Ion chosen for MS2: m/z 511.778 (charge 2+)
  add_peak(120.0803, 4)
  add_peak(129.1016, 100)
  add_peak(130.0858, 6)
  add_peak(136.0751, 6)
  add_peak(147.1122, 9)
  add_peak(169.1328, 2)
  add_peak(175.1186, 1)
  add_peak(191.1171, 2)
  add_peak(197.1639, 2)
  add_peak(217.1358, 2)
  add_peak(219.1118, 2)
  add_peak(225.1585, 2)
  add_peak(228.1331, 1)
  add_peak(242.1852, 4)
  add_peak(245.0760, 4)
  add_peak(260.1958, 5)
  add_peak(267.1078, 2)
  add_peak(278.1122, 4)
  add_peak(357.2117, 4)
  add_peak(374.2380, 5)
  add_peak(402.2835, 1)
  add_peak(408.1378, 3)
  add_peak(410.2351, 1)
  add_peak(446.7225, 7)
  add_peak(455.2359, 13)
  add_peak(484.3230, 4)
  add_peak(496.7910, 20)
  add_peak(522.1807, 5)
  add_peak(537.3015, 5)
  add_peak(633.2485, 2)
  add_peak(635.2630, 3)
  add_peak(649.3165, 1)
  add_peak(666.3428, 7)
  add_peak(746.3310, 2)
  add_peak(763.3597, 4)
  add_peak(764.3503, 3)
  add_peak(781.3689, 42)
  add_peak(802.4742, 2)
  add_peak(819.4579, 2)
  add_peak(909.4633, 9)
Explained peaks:
  147.1122 y1 +K
  260.1958 y2 +L
  374.2380 y3 +N
  537.3015 y4 +Y
  666.3428 y5 +E
  781.3689 y6 +D
  909.4633 y7 +K
  455.2359 y7^2
  242.1852 b2 +LK
  357.2117 b3 +D
  649.3165 b5 +EY
  763.3597 b6 +N
  129.1016 y1-H2O
  130.0858 y1-NH3
  764.3503 y6-NH3
  446.7225 y7-NH3^2
  225.1585 b2-NH3
  746.3310 b6-NH3
  228.1331 NL internal
  245.0760 DE internal
  278.1122 YN internal
  408.1378 DEY internal
  522.1807 DEYN internal
  136.0751 imm. Y
First choice: LKDEYNLK (firm)
Modifications: none
Chemical formula: C46H75N11O15
Matched intensity: 83%
Organism: Fervidobacterium pennivorans
Peptide ends: one end was not made by the enzyme
Residues whose order the peaks leave open: none

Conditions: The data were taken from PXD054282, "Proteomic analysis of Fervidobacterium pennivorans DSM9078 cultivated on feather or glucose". The sample was taken from Fervidobacterium pennivorans DSM 9078. enzyme=trypsin. For these measurements the instrument was Orbitrap Exploris 480.